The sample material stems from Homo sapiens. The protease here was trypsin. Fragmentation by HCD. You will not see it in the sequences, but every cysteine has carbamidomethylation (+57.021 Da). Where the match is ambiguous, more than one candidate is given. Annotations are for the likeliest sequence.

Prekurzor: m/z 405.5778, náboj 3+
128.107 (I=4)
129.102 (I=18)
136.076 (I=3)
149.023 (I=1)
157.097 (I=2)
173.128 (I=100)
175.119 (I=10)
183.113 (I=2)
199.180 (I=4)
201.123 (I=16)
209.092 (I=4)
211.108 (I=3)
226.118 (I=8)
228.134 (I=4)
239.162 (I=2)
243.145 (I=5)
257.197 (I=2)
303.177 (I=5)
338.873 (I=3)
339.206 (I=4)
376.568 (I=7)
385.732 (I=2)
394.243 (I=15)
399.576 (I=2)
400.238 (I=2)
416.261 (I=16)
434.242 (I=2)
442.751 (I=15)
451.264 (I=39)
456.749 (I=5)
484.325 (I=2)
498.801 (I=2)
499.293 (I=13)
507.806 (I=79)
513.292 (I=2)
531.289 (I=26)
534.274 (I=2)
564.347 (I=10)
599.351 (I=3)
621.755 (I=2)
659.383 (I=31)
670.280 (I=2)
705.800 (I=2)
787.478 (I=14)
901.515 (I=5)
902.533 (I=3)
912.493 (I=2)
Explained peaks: [(175.119, "y1"), (303.177, "y2"), (416.261, "y3"), (531.289, "y4"), (659.383, "y5"), (787.478, "y6"), (394.243, "y6(2+)"), (901.515, "y7"), (451.264, "y7(2+)"), (507.806, "y8(2+)"), (338.873, "y8(3+)"), (564.347, "y9(2+)"), (376.568, "y9(3+)"), (201.123, "b2"), (400.238, "b7(2+)"), (385.732, "y6-NH3(2+)"), (442.751, "y7-NH3(2+)"), (498.801, "y8-H2O(2+)"), (499.293, "y8-NH3(2+)"), (183.113, "b2-H2O"), (173.128, "a2"), (399.576, "precursor-H2O(3+)"), (228.134, "internal IN"), (243.145, "internal NK"), (257.197, "internal KK"), (484.325, "internal INKK")]
Potential peptides:
- SLINKKDLQR (prob. 99%)
Molecular formula: C52H95N17O16
Error: -2.2 ppm
Source protein: Inositol polyphosphate 5-phosphatase OCRL (OCRL, Q01968)
Protein positions: 437-446
Organism: Homo sapiens
Order taken from the database: none